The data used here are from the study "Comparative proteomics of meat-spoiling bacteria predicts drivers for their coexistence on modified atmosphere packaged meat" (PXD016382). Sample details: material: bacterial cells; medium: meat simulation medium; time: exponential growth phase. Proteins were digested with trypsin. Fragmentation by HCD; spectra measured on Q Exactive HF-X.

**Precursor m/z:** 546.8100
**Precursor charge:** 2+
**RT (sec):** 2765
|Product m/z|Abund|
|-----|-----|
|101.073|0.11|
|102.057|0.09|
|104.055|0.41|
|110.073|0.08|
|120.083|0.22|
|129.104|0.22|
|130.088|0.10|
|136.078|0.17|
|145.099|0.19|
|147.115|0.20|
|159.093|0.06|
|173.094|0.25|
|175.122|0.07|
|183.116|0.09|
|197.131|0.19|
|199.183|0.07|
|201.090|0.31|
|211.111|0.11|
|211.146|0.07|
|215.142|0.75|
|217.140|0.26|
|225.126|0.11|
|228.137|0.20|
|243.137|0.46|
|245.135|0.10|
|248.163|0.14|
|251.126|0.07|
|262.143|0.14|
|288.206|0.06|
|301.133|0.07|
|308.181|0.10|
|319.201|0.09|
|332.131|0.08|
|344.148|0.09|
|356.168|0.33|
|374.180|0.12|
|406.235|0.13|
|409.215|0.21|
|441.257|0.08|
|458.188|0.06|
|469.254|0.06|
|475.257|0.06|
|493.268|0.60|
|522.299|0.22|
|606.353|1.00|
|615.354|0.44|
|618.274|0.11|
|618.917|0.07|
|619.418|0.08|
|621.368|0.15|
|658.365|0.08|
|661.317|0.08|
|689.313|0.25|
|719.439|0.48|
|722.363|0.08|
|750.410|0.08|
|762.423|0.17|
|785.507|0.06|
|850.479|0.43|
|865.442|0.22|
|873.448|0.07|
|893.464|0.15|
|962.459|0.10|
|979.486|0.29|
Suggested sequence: ELMIISSATK
Conf.: 0.99
Calculated mass: 1091.5896 Da
Precursor mass error: +14.4 ppm
Explained intensity: 55%
Bonds covered: 8 of 9
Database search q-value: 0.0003
Protein: Chromosome replication initiation protein dnaD (C122C_0544, A0A9Q3SZS4)
Taxon: Leuconostoc gasicomitatum
Precursor neutral mass: 1091.605 Da
Order taken from the database: E1-L2
Ion assignments:
a1 102.057
imm M 104.055
y1-H2O 129.104
y1-NH3 130.088
int. AT-CO 145.099
y1 147.115
int. AT 173.094
a2 215.142
int. LM-CO 217.140
b2-H2O 225.126
b2 243.137
int. LM 245.135
y2 248.163
y3 319.201
b3-H2O 356.168
b3 374.180
y4 406.235
b4-H2O 469.254
y5-H2O 475.257
y5 493.268
y6 606.353
y7 719.439
y8 850.479
Probable co-eluting peptide: INDEVLFDK/2 at m/z 546.79, with b2 228.137, y2 262.143, y3 409.215, y4 522.299, y5 621.368, y6 750.410, y7 865.442, y8 979.486